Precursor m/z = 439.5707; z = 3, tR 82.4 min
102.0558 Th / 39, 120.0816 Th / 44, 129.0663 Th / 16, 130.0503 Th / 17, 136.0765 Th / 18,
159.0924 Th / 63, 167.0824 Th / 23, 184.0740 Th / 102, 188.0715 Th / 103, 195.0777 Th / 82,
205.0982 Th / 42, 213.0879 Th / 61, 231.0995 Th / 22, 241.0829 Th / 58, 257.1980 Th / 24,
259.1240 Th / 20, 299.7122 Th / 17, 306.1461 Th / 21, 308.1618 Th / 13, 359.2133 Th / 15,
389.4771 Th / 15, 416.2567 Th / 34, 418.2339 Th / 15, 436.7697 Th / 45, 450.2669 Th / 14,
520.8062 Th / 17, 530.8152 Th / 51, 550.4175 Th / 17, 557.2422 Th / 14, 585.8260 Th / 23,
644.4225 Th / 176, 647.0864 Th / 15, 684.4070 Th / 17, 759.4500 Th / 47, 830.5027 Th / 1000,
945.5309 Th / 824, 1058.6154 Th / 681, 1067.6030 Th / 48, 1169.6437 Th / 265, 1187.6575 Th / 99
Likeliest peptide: EELDLRRVTW
Certainty: 0.99
Modified residues: none; Calculated monoisotopic mass: 1315.6884 Da; Mass error: +1.4 ppm; Intensity explained: 75%; Bonds covered: 7 of 9; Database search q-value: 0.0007
Labelled peaks:
y6: 830.5027
y7: 945.5309
y8: 1058.6154
y9-H2O: 1169.6437
y9: 1187.6575
immonium W: 159.0924
b2-H2O: 241.0829
y1: 205.0982
a1: 102.0558
a2: 231.0995
y2: 306.1461
y8-H2O^2: 520.8062
y5^2: 359.2133

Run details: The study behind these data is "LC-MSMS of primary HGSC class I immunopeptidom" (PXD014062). The sample was sourced from Homo sapiens. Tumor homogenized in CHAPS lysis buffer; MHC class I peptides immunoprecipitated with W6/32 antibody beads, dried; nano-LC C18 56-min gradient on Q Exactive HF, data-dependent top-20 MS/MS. Conditions of this sample: material: ovarian tumor tissue; clinical group: high-grade serous ovarian carcinoma; extract: MHC class I immunoprecipitated peptides (W6/32). Keep in mind that nobody digested this sample with a protease before measuring it. Measurements were performed with Q Exactive HF as the instrument.